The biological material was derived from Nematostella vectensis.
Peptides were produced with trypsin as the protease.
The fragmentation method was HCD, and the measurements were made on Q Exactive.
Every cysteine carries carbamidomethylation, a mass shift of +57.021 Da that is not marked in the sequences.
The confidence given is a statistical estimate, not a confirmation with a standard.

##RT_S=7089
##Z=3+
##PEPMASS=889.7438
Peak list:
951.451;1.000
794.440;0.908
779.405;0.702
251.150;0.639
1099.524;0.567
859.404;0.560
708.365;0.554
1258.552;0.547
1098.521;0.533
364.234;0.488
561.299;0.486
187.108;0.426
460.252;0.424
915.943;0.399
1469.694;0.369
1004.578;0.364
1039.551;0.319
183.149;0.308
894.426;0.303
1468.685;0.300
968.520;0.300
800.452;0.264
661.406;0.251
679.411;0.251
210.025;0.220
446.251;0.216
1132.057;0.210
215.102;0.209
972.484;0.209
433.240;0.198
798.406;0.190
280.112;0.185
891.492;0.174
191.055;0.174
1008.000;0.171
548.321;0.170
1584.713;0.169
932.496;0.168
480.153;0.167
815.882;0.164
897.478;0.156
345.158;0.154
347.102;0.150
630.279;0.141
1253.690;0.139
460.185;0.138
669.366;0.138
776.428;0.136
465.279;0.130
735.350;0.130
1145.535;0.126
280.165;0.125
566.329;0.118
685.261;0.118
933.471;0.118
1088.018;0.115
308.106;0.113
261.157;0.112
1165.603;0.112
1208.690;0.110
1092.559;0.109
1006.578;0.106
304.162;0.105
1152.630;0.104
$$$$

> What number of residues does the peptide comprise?
24 residues long.

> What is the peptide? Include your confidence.
DVYDCALLSCGCTLAAVEHVATNK 99%

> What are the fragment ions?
[(187.11, "a2"), (215.10, "b2"), (261.16, "y2"), (345.16, "int. CAL"), (347.10, "int. DCA"), (433.24, "y4"), (460.19, "int. DCAL"), (669.37, "y6"), (798.41, "y7"), (815.88, "y15^2+"), (859.40, "y16^2+"), (897.48, "y8"), (915.94, "y17^2+"), (968.52, "y9"), (972.48, "y18^2+"), (1008.00, "y19^2+"), (1039.55, "y10"), (1088.02, "y20^2+"), (1145.54, "y21^2+"), (1152.63, "y11"), (1253.69, "y12")]